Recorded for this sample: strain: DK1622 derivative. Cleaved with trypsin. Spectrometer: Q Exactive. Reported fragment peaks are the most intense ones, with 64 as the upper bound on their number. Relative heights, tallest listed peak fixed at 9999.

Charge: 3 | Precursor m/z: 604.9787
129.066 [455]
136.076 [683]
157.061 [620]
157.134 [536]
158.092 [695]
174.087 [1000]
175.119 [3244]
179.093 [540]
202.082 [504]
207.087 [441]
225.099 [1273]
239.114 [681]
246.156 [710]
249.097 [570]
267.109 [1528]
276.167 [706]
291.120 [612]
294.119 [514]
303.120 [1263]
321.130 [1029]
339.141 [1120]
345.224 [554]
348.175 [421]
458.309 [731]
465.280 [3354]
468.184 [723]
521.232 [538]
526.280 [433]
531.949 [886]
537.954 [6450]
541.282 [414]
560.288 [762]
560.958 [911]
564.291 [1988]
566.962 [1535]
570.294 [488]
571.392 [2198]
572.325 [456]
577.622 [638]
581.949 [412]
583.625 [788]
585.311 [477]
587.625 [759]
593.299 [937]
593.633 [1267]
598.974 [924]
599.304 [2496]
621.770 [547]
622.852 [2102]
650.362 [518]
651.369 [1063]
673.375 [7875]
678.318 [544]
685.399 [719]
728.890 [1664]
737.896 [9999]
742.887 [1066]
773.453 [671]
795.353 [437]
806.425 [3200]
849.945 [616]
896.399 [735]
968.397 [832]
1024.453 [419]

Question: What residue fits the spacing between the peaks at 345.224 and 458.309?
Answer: The peaks are 113.085 apart, matching leucine or isoleucine (L/I) with residue mass 113.084.

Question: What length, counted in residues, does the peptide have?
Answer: 16 amino acid residues.

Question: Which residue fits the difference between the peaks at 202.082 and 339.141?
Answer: Difference 137.059, in line with histidine (H) (residue mass 137.059).

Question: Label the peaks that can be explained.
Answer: 175.119: y1 | 246.156: y2 | 345.224: y3 | 458.309: y4 | 571.392: y5 | 773.453: y7 | 465.280: y8²⁺ | 572.325: y10²⁺ | 622.852: y11²⁺ | 673.375: y12²⁺ | 737.896: y13²⁺ | 806.425: y14²⁺ | 537.954: y14³⁺ | 849.945: y15²⁺ | 566.962: y15³⁺ | 202.082: b2 | 339.141: b3 | 468.184: b4 | 621.770: b11²⁺ | 678.318: b12²⁺ | 158.092: y1-NH3 | 728.890: y13-H2O²⁺ | 321.130: b3-H2O | 174.087: a2 | 598.974: p-H2O³⁺ | 599.304: p-NH3³⁺ | 207.087: internal-SH-H2O | 225.099: internal-SH | 239.114: internal-HE-CO | 249.097: internal-HE-H2O | 267.109: internal-HE

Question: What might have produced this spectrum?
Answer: NSHETTVDRSDILVAR
How sure: very strong, 99%
Competing matches: none close